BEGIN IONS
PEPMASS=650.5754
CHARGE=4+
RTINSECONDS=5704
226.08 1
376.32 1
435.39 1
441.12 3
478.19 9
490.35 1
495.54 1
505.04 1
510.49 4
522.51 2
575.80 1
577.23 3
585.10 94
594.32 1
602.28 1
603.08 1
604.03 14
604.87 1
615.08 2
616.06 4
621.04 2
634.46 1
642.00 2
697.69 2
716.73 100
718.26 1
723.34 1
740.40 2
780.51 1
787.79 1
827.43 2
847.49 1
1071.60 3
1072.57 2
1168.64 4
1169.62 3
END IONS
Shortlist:
* (+229.16)-DVHHEPVYPQPPFSYSDLSR (very high)
Calculated monoisotopic mass: 2598.2706 Da; Explained intensity: 85%; Cleavages seen: 4 of 19; Organism: Homo sapiens; Precursor neutral mass: 2598.272 Da
Fragment assignments: 478.19: b10(3+); 510.49: b11(3+); 577.23: y5; 585.10: y10(2+); 604.03: b8(2+); 716.73: b10(2+); 1071.60: y9; 1072.57: y9+i; 1168.64: y10

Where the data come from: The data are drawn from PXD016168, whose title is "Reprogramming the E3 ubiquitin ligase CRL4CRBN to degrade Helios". The origin of the sample is Homo sapiens. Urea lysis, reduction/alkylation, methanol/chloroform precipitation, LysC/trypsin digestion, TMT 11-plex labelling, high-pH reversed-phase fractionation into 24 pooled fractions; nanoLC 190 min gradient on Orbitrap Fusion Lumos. Conditions of this sample: run type: fraction series; strain: Jurkat; material: cells; health: T-cell acute lymphoblastic leukemia cell line; time: 4 hours; tmt channels: vehicle (DMSO) x3, ALV1 1 µM, ALV2 1 µM; fraction: 14. Protein digestion was performed with trypsin. Setup: Orbitrap Fusion Lumos, CID. Low-resolution MS/MS; allow 0.5 m/z on fragment masses.